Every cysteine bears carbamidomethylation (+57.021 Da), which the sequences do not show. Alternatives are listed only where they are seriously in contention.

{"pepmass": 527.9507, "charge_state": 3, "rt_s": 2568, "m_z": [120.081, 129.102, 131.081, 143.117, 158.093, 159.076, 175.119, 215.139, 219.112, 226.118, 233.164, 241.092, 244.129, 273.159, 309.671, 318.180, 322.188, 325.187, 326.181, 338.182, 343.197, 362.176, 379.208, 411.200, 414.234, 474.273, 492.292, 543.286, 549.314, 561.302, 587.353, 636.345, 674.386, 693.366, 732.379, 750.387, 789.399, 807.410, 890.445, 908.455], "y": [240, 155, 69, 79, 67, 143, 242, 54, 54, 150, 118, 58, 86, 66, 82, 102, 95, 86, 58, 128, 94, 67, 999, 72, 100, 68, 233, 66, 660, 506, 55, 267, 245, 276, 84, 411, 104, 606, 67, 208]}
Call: DKVAFITGGGSGIGFR
How sure: almost certain, 99%
Formula: C71H112N20O21
Mass error: -0.5 ppm
Intensity explained: 89%
Bonds covered: 14 of 15
Protein's organism: Homo sapiens
Order taken from the database: D1-K2
Explained peaks: 175.119: y1 | 322.188: y2 | 379.208: y3 | 492.292: y4 | 549.314: y5 | 636.345: y6 | 693.366: y7 | 750.387: y8 | 807.410: y9 | 908.455: y10 | 244.129: b2 | 343.197: b3 | 414.234: b4 | 561.302: b5 | 674.386: b6 | 158.093: y1-NH3 | 309.671: y6-H2O(2+) | 338.182: y7-H2O(2+) | 732.379: y8-H2O | 789.399: y9-H2O | 890.445: y10-H2O | 226.118: b2-H2O | 325.187: b3-H2O | 543.286: b5-H2O | 131.081: internal TG-CO | 159.076: internal TG | 215.139: internal IT | 219.112: internal AF | 318.180: internal VAF | 120.081: imm(F)

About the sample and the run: This sample is of Homo sapiens origin. Proteolysis was carried out with trypsin. Precursor fragmentation: HCD.